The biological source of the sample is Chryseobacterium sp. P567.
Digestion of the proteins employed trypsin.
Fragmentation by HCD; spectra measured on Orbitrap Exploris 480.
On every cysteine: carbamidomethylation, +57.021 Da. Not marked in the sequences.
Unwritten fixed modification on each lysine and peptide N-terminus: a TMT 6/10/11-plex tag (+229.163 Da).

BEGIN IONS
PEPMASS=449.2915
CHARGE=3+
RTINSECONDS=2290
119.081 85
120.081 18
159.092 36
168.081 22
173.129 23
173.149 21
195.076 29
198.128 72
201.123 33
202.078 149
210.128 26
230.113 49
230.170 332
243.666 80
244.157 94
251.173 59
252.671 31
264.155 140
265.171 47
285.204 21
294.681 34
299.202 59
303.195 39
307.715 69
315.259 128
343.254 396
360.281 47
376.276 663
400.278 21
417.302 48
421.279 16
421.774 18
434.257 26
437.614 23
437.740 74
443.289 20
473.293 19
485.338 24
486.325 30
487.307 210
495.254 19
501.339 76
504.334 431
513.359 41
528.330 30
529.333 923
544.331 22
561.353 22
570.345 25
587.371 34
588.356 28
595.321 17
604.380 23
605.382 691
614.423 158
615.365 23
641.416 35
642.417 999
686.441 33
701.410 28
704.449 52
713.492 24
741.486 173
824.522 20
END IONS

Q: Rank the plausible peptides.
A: IWLVTQK - very strong

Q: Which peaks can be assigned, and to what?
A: 376.276 (y1), 504.334 (y2), 252.671 (y2 2+), 605.382 (y3), 303.195 (y3 2+), 704.449 (y4), 343.254 (b1), 529.333 (b2), 642.417 (b3), 741.486 (b4), 486.325 (y2-H2O), 487.307 (y2-NH3), 244.157 (y2-NH3 2+), 587.371 (y3-H2O), 588.356 (y3-NH3), 294.681 (y3-NH3 2+), 686.441 (y4-H2O), 824.522 (b5-H2O), 315.259 (a1), 501.339 (a2), 614.423 (a3), 713.492 (a4), 443.289 (precursor-H2O 3+), 173.129 (internal-VT-CO), 201.123 (internal-VT), 230.113 (internal-TQ), 159.092 (imm(W)), 230.170 (whole tag)